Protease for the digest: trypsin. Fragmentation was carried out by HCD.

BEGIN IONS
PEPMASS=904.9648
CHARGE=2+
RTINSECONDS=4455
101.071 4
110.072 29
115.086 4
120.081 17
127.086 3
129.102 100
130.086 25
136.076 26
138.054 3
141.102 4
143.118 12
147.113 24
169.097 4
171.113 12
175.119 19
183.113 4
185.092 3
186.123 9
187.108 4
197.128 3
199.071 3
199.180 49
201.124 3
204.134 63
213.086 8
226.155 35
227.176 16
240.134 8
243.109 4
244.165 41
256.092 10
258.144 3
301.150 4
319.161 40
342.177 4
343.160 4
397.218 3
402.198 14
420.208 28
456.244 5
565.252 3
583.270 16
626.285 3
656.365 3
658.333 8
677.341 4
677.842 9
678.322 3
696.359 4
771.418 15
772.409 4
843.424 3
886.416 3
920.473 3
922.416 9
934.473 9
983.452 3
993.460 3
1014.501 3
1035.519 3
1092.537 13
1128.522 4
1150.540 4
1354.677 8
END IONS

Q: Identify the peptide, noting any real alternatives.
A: IIGGDPKGNNFLYTN[Deamidated]GK, very strong, 99%

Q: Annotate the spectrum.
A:
m/z 120.081: immonium F
m/z 129.102: y1-H2O
m/z 130.086: y1-NH3
m/z 136.076: immonium Y
m/z 143.118: int. IG-CO
m/z 147.113: y1
m/z 171.113: int. IG
m/z 185.092: int. DP-CO
m/z 186.123: y2-H2O
m/z 187.108: y2-NH3
m/z 199.180: a2
m/z 204.134: y2
m/z 213.086: int. DP
m/z 226.155: int. PK
m/z 227.176: b2
m/z 301.150: y3-H2O
m/z 319.161: y3
m/z 343.160: int. IGGD
m/z 397.218: int. PKGN
m/z 402.198: y4-H2O
m/z 420.208: y4
m/z 456.244: b5
m/z 583.270: y5
m/z 658.333: int. PKGNNF
m/z 677.341: y12^2+
m/z 696.359: y6
m/z 843.424: y7
m/z 1128.522: y10

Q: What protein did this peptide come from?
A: WD repeat-containing protein 1 (WDR1, O75083), residues 22 to 38.

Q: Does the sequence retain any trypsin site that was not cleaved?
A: Number missed: 1, directly after K7.